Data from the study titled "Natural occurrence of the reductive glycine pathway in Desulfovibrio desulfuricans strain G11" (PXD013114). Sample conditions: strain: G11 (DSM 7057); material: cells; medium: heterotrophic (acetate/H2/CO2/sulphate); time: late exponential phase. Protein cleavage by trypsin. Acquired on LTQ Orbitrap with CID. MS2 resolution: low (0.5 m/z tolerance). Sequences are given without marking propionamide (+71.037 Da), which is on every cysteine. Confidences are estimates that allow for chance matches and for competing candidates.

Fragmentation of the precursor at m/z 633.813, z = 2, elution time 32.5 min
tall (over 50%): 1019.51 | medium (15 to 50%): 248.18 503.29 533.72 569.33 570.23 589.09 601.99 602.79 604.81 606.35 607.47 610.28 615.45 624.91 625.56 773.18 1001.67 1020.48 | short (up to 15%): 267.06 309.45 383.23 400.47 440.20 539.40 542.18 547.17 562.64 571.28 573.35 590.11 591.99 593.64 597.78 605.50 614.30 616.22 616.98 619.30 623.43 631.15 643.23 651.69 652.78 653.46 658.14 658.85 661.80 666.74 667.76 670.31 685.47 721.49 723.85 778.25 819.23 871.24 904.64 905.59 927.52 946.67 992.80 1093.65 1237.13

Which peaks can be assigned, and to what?
  248.18 y2
  383.23 b4-NH3
  569.33 y10^2+
  610.28 b6
  624.91 prec-H2O^2+
  904.64 b8
  905.59 b8 iso1
  1019.51 b9
  1020.48 b9 iso1

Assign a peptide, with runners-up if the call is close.
EGRGPIYMDTK (99%)

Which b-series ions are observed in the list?
b6, b8 and b9.

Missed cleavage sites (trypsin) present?
Uncut after R3; total 1.

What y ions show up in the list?
y2 and y10.

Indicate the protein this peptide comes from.
Adenylyl-sulfate reductase subunit alpha (aprA, A0ABQ0E4A1), residues 344 to 354.